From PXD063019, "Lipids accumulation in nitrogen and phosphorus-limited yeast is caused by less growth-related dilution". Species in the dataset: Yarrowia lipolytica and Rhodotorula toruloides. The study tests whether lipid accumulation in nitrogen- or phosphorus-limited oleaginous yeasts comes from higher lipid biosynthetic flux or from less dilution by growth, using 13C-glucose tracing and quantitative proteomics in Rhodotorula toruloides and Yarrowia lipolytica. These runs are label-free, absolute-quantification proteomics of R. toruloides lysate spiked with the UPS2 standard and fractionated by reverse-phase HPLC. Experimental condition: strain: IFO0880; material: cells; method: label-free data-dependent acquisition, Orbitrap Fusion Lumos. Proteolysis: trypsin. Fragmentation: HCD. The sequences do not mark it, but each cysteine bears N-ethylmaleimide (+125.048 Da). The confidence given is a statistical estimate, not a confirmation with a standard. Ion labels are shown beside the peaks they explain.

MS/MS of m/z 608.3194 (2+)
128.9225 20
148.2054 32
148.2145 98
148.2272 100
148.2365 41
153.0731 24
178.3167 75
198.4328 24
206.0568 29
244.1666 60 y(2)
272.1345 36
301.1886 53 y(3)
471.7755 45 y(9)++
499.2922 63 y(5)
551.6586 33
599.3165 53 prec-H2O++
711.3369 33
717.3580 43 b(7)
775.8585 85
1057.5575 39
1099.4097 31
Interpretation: SADTSRVPTGPK (0.90)
PTMs: none | Chemical formula: C50H86N16O19 | Theoretical neutral mass: 1214.6255 Da | Precursor error: -1.0 ppm | Cleavages seen: 4 of 11 | Observed mass: 1214.624 Da